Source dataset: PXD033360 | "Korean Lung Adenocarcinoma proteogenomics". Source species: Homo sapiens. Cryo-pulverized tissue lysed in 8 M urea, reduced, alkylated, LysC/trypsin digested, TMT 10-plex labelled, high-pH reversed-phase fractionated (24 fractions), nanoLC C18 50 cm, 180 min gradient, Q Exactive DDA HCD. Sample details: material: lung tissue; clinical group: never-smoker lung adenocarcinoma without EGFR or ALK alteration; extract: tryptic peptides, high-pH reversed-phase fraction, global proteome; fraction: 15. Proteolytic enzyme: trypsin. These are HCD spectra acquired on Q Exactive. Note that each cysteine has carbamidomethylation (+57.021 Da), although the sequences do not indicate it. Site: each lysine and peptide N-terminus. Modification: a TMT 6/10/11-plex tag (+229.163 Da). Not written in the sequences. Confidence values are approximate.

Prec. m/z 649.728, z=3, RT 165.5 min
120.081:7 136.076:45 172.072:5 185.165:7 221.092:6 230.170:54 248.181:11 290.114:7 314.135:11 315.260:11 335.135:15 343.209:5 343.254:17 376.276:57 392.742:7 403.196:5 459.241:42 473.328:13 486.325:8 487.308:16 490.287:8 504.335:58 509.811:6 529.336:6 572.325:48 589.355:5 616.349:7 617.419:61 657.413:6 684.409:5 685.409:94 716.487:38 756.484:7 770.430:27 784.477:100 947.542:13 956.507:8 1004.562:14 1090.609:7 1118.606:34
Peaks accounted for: 376.276 = y1 +K | 504.335 = y2 +Q | 617.419 = y3 +I | 716.487 = y4 +V | 459.241 = b2 +ND | 572.325 = b3 +I | 685.409 = b4 +L | 784.477 = b5 +V | 947.542 = b6 +Y | 1004.562 = b7 +G | 1118.606 = b8 +N | 486.325 = y2-H2O | 487.308 = y2-NH3 | 657.413 = a4 | 756.484 = a5 | 1090.609 = a8 | 172.072 = int(GN) | 221.092 = int(YG) | 335.135 = int(YGN) | 136.076 = imm. Y | 230.170 = intact tag
ID: NDILVYGNIVIQK
Reliability: 99%
PTMs: only the fixed ones
Molecular formula: C84[13C]8H153N19[15N]2O24
Theoretical neutral mass: 1946.1606 Da
Share of listed intensity explained: 81%
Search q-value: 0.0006
Protein: Pleckstrin homology domain-containing family F member 2 (PLEKHF2, Q9H8W4)
Protein positions: 59-71
Species: Homo sapiens
Cleavage: one end was not made by the enzyme